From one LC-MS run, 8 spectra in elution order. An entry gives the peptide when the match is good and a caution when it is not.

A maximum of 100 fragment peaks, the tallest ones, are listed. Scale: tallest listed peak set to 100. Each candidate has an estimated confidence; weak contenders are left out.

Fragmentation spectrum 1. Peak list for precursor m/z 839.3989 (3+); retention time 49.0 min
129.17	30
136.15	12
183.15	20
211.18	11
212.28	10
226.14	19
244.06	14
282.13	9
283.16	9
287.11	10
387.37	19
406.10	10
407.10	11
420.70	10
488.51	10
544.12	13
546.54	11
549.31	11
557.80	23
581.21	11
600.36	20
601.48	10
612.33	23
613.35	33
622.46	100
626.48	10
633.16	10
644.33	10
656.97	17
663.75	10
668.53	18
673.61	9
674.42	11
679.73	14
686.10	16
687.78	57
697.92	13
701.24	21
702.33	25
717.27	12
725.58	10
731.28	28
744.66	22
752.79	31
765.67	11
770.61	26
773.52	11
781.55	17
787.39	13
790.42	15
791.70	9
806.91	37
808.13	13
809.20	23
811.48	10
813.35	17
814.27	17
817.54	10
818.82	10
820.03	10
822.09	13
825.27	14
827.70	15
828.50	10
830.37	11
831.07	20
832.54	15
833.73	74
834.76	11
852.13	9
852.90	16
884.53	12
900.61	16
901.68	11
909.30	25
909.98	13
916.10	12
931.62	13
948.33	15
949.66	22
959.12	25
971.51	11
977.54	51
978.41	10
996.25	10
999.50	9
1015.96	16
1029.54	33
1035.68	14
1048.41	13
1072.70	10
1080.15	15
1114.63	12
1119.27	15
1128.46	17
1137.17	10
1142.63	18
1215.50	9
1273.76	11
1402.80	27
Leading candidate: (fo)-TREGNDLYHEMIESNVNKNPK
Confidence in the match: 0.50
Labelled peaks: 136.15: Y immonium | 226.14: y2-H2O | 244.06: y2 | 557.80: b9++ | 600.36: y5 | 601.48: y5 iso1 | 613.35: b10-H2O++ | 622.46: b10++ | 687.78: b11++ | 701.24: b6 | 744.66: b12++ or y19+++ | 770.61: y13++ | 809.20: b13++ | 813.35: y7 | 814.27: b7 | 833.73: prec-H2O+++ | 852.13: y14++ | 900.61: y8 or b15-H2O++ | 959.12: b16++ | 977.54: b8 | 978.41: b8 iso1 | 1015.96: b17++ | 1029.54: y9 | 1080.15: b18++ | 1114.63: b9 | 1137.17: b19++ | 1142.63: y10 | 1273.76: y11 | 1402.80: y12

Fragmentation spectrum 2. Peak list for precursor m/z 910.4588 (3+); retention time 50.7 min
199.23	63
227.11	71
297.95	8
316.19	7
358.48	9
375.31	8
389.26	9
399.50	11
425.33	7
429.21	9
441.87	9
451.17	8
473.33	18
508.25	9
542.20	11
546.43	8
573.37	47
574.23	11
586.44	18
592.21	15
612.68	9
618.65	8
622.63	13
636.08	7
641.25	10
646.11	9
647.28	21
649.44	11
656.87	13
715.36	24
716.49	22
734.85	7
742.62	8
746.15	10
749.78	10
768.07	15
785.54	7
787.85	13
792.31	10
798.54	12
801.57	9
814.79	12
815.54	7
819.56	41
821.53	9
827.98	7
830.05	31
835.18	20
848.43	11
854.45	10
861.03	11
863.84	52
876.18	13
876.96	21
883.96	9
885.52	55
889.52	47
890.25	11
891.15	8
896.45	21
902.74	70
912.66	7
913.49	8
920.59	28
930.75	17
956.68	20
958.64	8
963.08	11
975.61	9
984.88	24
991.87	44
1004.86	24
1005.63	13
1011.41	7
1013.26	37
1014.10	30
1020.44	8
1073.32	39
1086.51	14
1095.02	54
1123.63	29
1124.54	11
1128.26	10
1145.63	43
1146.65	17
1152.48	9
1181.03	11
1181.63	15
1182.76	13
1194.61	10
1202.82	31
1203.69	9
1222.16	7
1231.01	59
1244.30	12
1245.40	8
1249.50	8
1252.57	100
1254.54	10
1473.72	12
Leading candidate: unassigned

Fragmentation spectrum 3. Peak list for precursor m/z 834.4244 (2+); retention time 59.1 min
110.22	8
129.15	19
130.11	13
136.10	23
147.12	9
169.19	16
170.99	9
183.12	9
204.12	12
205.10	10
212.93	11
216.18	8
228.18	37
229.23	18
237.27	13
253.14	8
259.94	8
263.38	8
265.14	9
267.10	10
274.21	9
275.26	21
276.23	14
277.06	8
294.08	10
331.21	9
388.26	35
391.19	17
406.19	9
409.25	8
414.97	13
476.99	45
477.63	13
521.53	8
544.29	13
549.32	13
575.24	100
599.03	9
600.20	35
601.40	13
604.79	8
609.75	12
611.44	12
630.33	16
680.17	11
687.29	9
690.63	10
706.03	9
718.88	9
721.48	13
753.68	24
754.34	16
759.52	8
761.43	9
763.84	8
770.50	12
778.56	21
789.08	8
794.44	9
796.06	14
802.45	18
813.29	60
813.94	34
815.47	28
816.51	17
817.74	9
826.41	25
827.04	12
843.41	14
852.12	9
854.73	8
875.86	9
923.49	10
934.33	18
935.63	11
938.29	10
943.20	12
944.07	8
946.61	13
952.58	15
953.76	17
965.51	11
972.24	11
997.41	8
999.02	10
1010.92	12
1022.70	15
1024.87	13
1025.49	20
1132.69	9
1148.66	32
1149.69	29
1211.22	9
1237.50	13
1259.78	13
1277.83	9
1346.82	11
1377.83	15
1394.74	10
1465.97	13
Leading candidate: (carb)-ALYEPVHGSAPDIAGK
Confidence in the match: 0.85
Mods: carbamylation on the N-terminus
Molecular formula: C74H114N20O24
Calculated mass: 1666.8315 Da
Backbone bonds with an ion: 10 of 15
Labelled peaks: 110.22: H immonium | 129.15: y1-H2O | 136.10: Y immonium | 147.12: y1 | 204.12: y2 | 228.18: b2 | 275.26: y3 | 388.26: y4 | 391.19: b3 | 476.99: y10++ | 575.24: y12++ | 600.20: y6 | 601.40: y6 iso1 | 815.47: y9 | 816.51: y9 iso1 | 952.58: y10 | 1148.66: y12 | 1149.69: y12 iso1 | 1277.83: y13

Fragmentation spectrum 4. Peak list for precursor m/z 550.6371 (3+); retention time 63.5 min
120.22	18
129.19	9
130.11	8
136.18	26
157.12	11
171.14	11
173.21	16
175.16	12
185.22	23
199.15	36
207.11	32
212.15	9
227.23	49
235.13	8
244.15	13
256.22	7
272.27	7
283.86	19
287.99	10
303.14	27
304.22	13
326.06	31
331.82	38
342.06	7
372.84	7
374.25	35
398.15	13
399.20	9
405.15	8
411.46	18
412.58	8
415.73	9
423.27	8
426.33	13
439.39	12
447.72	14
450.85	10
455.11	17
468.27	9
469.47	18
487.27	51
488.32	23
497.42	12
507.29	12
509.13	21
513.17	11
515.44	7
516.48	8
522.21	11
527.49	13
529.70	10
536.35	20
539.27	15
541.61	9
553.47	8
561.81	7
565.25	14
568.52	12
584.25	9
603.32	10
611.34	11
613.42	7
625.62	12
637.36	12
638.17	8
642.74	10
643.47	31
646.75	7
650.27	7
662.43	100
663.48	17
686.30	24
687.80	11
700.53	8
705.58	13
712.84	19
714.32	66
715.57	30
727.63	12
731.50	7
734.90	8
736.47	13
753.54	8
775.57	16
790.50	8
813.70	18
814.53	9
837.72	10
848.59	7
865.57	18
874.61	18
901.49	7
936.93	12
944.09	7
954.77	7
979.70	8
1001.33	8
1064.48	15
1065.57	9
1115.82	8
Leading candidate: ILN(deam)GHSDVVAGVLAGAR
Confidence in the match: 0.95
Mods: deamidation on N3
Molecular formula: C71H120N22O23
Calculated mass: 1648.8897 Da
Backbone bonds with an ion: 11 of 16
Labelled peaks: 157.12: y1-H2O | 175.16: y1 | 199.15: a2 | 227.23: b2 | 303.14: y3 | 342.06: b3 | 374.25: y4 | 487.27: y5 | 488.32: y5 iso1 | 536.35: b5 | 643.47: y7 | 714.32: y8 | 813.70: y9 | 814.53: y9 iso1 | 1064.48: b11 | 1065.57: b11 iso1

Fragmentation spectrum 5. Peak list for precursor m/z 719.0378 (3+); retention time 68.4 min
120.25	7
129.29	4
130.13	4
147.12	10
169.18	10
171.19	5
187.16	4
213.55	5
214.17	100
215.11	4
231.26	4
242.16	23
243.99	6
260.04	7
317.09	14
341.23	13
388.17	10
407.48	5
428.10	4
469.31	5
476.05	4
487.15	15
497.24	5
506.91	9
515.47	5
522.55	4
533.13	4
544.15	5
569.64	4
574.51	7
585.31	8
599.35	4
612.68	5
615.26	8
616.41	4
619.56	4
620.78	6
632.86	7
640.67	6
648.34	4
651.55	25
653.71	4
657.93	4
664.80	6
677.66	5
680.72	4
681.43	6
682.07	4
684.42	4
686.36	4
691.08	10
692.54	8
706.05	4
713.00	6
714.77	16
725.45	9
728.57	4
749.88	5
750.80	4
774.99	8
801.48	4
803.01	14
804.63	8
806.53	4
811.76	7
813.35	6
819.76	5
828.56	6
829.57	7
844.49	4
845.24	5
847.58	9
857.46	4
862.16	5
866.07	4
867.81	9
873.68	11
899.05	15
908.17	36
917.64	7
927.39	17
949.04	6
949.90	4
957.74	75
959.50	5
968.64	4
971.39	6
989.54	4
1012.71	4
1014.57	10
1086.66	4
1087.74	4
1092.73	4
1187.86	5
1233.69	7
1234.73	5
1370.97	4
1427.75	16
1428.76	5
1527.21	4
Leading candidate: (cam)-AIVC(cam)NIGHFDNEIQVAGLK
Confidence in the match: 0.85
Mods: carbamidomethylation on the N-terminus and carbamidomethylation on C4
Molecular formula: C94H151N27O29S
Calculated mass: 2154.0892 Da
Backbone bonds with an ion: 9 of 18
Labelled peaks: 147.12: y1 | 214.17: a2 | 242.16: b2 | 317.09: y3 | 341.23: b3 | 388.17: y4 | 469.31: y5-H2O | 487.15: y5 | 714.77: y13++ or b12++ | 857.46: y8 | 899.05: y16-H2O++ | 908.17: y16++ | 957.74: y17++ | 1086.66: y10 | 1087.74: y10 iso1 | 1233.69: y11 | 1234.73: y11 iso1 | 1427.75: y13 or b12

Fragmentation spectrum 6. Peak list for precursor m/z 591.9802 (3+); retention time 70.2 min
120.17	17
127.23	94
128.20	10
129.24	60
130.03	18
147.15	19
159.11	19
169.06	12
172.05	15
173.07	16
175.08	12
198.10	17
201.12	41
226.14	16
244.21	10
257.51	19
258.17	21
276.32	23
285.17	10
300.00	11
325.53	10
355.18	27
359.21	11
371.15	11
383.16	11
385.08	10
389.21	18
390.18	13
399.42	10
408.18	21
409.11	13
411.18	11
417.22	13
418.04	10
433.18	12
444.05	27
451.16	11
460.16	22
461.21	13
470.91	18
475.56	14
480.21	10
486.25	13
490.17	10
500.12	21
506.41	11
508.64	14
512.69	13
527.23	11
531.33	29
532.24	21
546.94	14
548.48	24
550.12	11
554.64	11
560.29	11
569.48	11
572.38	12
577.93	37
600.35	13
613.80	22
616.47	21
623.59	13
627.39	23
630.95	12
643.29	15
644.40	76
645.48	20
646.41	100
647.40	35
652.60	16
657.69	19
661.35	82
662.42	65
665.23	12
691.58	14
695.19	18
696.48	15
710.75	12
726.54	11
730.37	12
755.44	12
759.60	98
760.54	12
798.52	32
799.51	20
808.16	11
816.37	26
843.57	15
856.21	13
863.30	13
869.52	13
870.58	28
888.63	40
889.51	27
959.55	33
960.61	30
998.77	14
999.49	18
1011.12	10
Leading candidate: KDDTALK(carb)AEIDAALEK
Confidence in the match: 0.90
Mods: carbamylation on K7
Molecular formula: C75H128N20O29
Calculated mass: 1772.9156 Da
Backbone bonds with an ion: 10 of 15
Labelled peaks: 129.24: y1-H2O | 147.15: y1 | 226.14: b2-H2O | 244.21: b2 | 276.32: y2 | 359.21: b3 | 389.21: y3 | 444.05: b8++ | 460.16: b4 or y4 | 508.64: b9++ | 531.33: y5 or b5 | 644.40: b6 | 645.48: b6 iso1 | 646.41: y6 | 647.40: y6 iso1 | 759.60: y7 | 760.54: y7 iso1 | 798.52: b7-NH3 | 799.51: b7-NH3 iso1 | 888.63: y8 | 889.51: y8 iso1 | 959.55: y9

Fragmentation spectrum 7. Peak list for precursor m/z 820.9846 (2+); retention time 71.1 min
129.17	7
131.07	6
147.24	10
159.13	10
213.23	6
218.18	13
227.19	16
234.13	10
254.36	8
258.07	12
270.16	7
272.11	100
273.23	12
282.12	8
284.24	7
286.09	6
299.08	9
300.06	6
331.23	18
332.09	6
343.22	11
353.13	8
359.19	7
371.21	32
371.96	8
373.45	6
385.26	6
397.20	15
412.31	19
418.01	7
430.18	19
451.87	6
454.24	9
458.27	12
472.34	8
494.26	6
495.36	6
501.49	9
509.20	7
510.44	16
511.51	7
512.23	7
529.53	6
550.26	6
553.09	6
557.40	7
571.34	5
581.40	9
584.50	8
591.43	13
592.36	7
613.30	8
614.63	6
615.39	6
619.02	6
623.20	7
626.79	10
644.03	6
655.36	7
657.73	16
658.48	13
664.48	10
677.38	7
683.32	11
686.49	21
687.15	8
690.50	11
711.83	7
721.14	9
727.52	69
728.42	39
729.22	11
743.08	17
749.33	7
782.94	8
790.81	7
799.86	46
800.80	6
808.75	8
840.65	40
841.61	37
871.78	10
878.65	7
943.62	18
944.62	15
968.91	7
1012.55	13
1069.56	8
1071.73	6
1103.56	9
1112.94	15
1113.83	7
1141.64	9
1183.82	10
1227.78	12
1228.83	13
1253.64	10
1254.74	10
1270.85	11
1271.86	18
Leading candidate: SALVSATK(carb)LPEAVIAK
Confidence in the match: 0.90
Mods: carbamylation on K8
Molecular formula: C73H129N19O23
Calculated mass: 1639.9509 Da
Backbone bonds with an ion: 10 of 15
Labelled peaks: 129.17: y1-H2O | 131.07: a2 | 147.24: y1 | 159.13: b2 | 218.18: y2 | 254.36: b3-H2O | 272.11: b3 | 331.23: y3 | 343.22: a4 | 353.13: b4-H2O | 371.21: b4 | 412.31: y4-H2O | 430.18: y4 or a5 | 458.27: b5 | 501.49: y5 | 727.52: y7 | 728.42: y7 iso1 | 840.65: y8 | 1183.82: y11 | 1253.64: y12-NH3 | 1254.74: y12-NH3 iso1 | 1270.85: y12

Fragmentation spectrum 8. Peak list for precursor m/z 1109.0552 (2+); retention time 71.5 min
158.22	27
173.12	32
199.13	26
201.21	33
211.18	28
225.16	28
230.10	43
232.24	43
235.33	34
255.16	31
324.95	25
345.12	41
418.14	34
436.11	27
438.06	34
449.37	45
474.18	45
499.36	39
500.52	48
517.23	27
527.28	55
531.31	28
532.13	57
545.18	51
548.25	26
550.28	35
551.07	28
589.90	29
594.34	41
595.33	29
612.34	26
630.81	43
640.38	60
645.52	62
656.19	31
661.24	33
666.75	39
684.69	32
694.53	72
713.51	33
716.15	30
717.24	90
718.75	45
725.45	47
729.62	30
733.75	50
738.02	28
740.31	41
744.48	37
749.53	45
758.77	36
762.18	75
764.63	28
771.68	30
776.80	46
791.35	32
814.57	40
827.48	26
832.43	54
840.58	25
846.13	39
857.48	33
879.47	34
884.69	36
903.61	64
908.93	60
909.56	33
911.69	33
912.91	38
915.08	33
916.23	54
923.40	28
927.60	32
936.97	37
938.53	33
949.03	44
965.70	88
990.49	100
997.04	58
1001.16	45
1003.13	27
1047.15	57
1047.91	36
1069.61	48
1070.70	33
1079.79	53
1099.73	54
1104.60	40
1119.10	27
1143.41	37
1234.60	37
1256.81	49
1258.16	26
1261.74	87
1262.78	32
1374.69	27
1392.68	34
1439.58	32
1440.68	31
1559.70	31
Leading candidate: VTASDAIAQVGTISAN(deam)GDAEIGR
Confidence in the match: 0.65
Labelled peaks: 158.22: y1-NH3 | 173.12: a2 | 201.21: b2 | 232.24: y2 | 345.12: y3 | 474.18: b5 or y4 | 517.23: a6 | 545.18: b6 or y5 | 640.38: b7-H2O | 717.24: y7 | 729.62: b8 | 771.68: y16-H2O++ | 832.43: y8 | 840.58: b9-NH3 | 857.48: b9 | 903.61: y9 | 938.53: b10-H2O | 990.49: y10 | 1261.74: y13 | 1262.78: y13 iso1 | 1559.70: y16

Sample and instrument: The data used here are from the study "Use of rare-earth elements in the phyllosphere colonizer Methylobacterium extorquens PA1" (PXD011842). Species of origin: Methylorubrum extorquens PA1. Sample conditions: strain: PA1; material: bacterial cells. The enzyme used for digestion was trypsin. Instrument = Orbitrap Fusion; fragmentation = HCD. Low-resolution MS/MS; allow 0.5 m/z on fragment masses.